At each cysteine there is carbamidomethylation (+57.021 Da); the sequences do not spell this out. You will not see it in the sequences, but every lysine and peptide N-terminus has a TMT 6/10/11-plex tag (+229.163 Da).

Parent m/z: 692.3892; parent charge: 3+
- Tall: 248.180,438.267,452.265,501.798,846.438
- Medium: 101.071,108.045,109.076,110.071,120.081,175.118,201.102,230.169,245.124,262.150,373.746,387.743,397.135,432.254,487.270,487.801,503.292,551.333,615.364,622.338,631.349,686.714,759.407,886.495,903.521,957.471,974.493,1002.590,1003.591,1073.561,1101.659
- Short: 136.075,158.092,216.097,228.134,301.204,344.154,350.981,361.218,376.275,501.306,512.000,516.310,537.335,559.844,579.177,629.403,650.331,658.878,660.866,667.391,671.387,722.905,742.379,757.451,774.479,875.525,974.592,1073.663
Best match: RFIQEVVQSQQAAVSR
Confidence: 99%
Alternative assignments: none found
Elemental formula: C87[13C]4H152N27[15N]O27
Explained intensity: 62%
Cleavages seen: 12 of 15
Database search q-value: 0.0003
Precursor neutral mass: 2074.146 Da
Order taken from the database: R1-Q4
Fragment matches:
| m/z | ion |
|---|---|
| 101.071 | Q immonium |
| 120.081 | F immonium |
| 158.092 | y1-17 |
| 175.118 | y1 |
| 216.097 | internal-QS |
| 228.134 | internal-VQ |
| 230.169 | tag ion |
| 245.124 | y2-17 |
| 262.150 | y2 |
| 344.154 | internal-QSQ |
| 361.218 | y3 |
| 387.743 | b4(2+) |
| 432.254 | y4 |
| 452.265 | b5(2+) |
| 501.798 | b6(2+) |
| 503.292 | y5 |
| 516.310 | b2-17 |
| 551.333 | b7(2+) |
| 615.364 | b8(2+) |
| 631.349 | y6 |
| 658.878 | b9(2+) |
| 686.714 | parent-17(3+) |
| 722.905 | b10(2+) |
| 742.379 | y7-17 |
| 757.451 | b4-17 |
| 759.407 | y7 |
| 774.479 | b4 |
| 846.438 | y8 |
| 875.525 | a5 |
| 886.495 | b5-17 |
| 903.521 | b5 |
| 957.471 | y9-17 |
| 974.493 | y9 |
| 974.592 | a6 |
| 1002.590 | b6 |
| 1003.591 | b6 isotope |
| 1073.561 | y10 |
| 1073.663 | a7 |
| 1101.659 | b7 |

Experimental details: Taxon: Mus musculus. Streptavidin pull-down of p110δ-AviTag or control from lysates; in-gel trypsin digestion; TMT10plex labelling; high-pH reversed-phase fractionation; nLC-MS/MS on Q Exactive Plus with HCD. The sample: material: CD4+ T cell blasts; extract: streptavidin affinity purification; mixed: p110δ-AviTag vs control pull-down, unstimulated vs TCR-stimulated. Protein cleavage by trypsin. Spectra were acquired by HCD fragmentation; the instrument was Q Exactive Plus.